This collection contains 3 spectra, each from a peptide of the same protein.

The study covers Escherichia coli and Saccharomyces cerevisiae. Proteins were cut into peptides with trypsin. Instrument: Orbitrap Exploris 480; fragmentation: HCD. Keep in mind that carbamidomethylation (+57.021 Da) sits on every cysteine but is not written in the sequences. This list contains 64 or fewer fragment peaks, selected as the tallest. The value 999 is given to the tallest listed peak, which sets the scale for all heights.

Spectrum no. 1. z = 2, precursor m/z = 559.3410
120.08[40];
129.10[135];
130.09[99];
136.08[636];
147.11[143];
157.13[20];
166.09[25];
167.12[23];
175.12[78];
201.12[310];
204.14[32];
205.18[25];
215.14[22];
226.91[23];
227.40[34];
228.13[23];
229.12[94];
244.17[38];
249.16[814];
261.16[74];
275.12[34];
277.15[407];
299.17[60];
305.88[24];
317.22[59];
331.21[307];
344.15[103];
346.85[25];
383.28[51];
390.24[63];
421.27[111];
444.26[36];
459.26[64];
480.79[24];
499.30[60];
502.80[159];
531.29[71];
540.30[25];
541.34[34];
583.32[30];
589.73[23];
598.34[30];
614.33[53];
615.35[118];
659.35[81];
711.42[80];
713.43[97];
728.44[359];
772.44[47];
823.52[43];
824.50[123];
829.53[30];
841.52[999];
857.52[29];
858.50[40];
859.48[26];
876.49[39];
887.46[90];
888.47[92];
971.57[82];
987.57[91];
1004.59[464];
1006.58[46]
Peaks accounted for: 129.10 -> y1-H2O, 130.09 -> y1-NH3, 136.08 -> immonium Y, 147.11 -> y1, 249.16 -> a2, 261.16 -> y2, 277.15 -> b2, 299.17 -> y5-H2O++, 383.28 -> internal-LLR, 390.24 -> b3, 421.27 -> y7++, 459.26 -> y4, 502.80 -> y8++, 598.34 -> y5-NH3, 615.35 -> y5, 711.42 -> y6-NH3, 728.44 -> y6, 823.52 -> y7-H2O, 824.50 -> y7-NH3, 829.53 -> a7, 841.52 -> y7, 857.52 -> b7, 971.57 -> b8, 987.57 -> y8-NH3, 1004.59 -> y8
Top candidate: IYLLRPTNK, high

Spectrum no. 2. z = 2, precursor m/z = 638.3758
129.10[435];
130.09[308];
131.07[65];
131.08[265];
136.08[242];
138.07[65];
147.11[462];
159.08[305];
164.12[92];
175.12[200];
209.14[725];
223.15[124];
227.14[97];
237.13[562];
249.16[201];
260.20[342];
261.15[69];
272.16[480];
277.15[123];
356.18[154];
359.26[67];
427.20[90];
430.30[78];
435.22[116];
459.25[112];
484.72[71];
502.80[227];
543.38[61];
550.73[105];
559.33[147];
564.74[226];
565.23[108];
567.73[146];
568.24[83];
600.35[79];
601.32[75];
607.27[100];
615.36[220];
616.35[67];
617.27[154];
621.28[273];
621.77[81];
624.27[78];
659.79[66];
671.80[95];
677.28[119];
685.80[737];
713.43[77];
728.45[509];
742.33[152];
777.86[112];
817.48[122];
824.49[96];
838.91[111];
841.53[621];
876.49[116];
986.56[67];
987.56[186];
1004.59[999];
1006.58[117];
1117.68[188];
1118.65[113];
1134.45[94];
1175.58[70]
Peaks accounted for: 129.10 -> y1-H2O, 130.09 -> y1-NH3, 131.08 -> a2, 136.08 -> immonium Y, 147.11 -> y1, 159.08 -> b2, 249.16 -> internal-IY-CO, 261.15 -> y2, 272.16 -> b3, 277.15 -> internal-IY, 435.22 -> b4, 459.25 -> y4, 502.80 -> y8++, 559.33 -> y9++, 615.36 -> y5, 728.45 -> y6, 817.48 -> b7, 824.49 -> y7-NH3, 841.53 -> y7, 987.56 -> y8-NH3, 1004.59 -> y8, 1117.68 -> y9
Top candidate: SAIYLLRPTNK, high

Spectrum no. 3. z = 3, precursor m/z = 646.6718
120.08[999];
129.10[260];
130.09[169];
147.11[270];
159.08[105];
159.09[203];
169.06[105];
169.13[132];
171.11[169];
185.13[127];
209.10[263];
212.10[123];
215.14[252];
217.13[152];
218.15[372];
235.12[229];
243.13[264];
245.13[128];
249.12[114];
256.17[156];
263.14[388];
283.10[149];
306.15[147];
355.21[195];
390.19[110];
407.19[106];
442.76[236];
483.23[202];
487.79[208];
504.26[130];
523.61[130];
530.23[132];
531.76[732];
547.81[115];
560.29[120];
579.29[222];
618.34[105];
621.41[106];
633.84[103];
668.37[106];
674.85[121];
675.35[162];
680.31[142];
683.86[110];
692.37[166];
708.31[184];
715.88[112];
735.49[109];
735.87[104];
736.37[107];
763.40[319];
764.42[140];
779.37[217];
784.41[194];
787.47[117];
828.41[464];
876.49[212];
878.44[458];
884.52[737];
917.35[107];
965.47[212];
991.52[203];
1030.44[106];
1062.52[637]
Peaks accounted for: 129.10 -> y1-H2O, 130.09 -> y1-NH3, 147.11 -> y1, 215.14 -> a2, 218.15 -> y2, 243.13 -> b2, 256.17 -> internal-AIA, 355.21 -> y3, 483.23 -> y8++, 531.76 -> y9++, 579.29 -> b5, 668.37 -> y6, 675.35 -> b6-NH3, 692.37 -> b6, 708.31 -> internal-PHCEAI, 715.88 -> y13++, 735.87 -> b13++, 736.37 -> b13++ iso1, 763.40 -> b7, 784.41 -> y14++, 828.41 -> y7, 876.49 -> b8, 965.47 -> y8, 1062.52 -> y9
Top candidate: LEQHAIAIPHCEAIHAK, high

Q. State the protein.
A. PTS system galactitol-specific EIIA component (gatA, P69814, Escherichia coli).

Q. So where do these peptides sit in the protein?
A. LEQHAIAIPHCEAIHAK (53-69), SAIYLLRPTNK (71-81), IYLLRPTNK (73-81).

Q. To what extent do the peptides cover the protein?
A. 19% (28 of 150 residues).